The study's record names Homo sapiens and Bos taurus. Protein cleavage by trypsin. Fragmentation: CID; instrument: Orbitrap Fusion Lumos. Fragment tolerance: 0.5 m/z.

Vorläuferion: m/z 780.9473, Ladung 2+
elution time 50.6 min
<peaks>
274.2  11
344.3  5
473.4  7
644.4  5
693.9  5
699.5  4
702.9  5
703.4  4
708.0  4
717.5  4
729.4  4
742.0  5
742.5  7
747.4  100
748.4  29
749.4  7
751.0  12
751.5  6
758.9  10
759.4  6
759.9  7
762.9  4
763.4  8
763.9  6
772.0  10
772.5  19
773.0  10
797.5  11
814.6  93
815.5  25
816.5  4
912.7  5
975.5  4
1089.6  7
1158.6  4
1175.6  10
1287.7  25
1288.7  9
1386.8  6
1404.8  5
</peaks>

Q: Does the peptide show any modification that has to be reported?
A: Yes. Modification entry: a TMT 6/10/11-plex tag on the N-terminus.

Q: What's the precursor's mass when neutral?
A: 1559.880 Da, which is the difference m/z − 1.00728 multiplied by 2.

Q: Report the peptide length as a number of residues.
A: Residue count: 12.

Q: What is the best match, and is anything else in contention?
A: (+229.16)-RTVLDSGISEVR
Confidence: 99%

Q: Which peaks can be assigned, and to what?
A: 274.2: y2 | 747.4: y7 | 975.5: y9 | 1175.6: y11 | 699.5: b4 | 814.6: b5 | 1287.7: b10 | 644.4: b10++ | 1386.8: b11 | 693.9: b11++ | 729.4: y7-H2O | 797.5: b5-NH3 | 772.0: precursor-H2O++ | 748.4: y7 M+1 | 815.5: b5 M+1 | 1288.7: b10 M+1

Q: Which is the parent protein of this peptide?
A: Alpha-crystallin A chain (CRYAA, P02489, Homo sapiens), residues 54 to 65 (not unique: other genes encoding it, 1).

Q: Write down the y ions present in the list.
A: y2, y7, y9 and y11.